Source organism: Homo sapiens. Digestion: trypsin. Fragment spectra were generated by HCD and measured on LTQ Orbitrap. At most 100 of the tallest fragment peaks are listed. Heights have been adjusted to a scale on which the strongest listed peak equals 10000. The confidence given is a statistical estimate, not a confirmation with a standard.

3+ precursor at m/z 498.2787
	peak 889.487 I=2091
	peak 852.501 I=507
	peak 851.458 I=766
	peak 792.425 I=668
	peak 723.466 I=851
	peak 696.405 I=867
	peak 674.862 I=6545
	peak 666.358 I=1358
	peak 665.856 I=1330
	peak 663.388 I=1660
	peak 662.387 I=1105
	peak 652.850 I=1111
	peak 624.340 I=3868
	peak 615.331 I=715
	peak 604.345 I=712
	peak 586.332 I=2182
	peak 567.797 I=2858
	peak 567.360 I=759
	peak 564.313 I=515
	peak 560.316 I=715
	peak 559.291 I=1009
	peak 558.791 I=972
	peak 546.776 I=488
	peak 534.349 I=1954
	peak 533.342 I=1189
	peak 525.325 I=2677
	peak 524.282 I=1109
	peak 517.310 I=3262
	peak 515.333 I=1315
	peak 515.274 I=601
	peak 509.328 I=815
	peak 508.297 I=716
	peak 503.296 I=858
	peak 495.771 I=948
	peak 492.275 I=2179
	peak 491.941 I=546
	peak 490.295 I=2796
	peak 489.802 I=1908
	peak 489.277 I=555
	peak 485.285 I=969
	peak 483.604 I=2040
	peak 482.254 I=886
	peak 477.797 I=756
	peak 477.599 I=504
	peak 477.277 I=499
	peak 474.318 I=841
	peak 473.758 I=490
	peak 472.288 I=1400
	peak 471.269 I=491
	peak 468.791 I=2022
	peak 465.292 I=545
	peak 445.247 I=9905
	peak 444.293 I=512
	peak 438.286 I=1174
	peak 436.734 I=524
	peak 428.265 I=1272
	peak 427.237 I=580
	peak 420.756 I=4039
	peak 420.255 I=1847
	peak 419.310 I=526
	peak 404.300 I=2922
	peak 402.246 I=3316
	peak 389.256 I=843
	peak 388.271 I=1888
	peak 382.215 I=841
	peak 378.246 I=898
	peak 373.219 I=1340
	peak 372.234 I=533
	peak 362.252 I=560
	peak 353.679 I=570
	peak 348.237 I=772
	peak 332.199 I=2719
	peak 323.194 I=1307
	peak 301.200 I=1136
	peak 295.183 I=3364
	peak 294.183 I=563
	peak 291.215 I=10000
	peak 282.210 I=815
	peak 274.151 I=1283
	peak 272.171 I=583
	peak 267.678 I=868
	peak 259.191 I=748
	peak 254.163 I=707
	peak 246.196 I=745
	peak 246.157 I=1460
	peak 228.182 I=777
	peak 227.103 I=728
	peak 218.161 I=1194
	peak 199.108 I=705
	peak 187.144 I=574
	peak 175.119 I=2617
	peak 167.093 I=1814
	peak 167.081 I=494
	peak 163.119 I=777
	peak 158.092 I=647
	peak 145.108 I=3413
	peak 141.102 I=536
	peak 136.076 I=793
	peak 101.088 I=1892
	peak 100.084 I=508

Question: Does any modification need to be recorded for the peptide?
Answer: Affirmative: an iTRAQ 4-plex tag on the N-terminus and an iTRAQ 4-plex tag on K10.

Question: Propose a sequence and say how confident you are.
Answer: (+144.10)-TLSGTPEESK(+144.10)R
Conf.: confident
Close rivals: none

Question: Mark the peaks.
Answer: 175.119 is y1, 534.349 is y3, 267.678 is y3++, 663.388 is y4, 332.199 is y4++, 889.487 is y6, 445.247 is y6++, 495.771 is y7++, 524.282 is y8++, 567.797 is y9++, 624.340 is y10++, 246.157 is b1, 503.296 is b4, 604.345 is b5, 158.092 is y1-NH3, 323.194 is y4-H2O++, 436.734 is y6-NH3++, 515.274 is y8-H2O++, 558.791 is y9-H2O++, 615.331 is y10-H2O++, 428.265 is b3-H2O, 485.285 is b4-H2O, 586.332 is b5-H2O, 218.161 is a1, 492.275 is precursor-H2O+++, 471.269 is int(ESK(+144.10)-H2O), 489.277 is int(ESK(+144.10)), 145.108 is tag ion, 559.291 is y9-H2O++ iso1

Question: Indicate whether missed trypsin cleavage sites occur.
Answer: 1 missed: after K10.

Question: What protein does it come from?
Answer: Isoform 4 of Collagen alpha-3(VI) chain (COL6A3, P12111-4), residues 219 to 229.

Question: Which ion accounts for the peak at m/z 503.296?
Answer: The m/z 503.296 peak is b4, meaning the first 4 residues (TLSG), charge 1+.

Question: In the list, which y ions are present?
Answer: y1, y3, y4, y6, y7, y8, y9 and y10.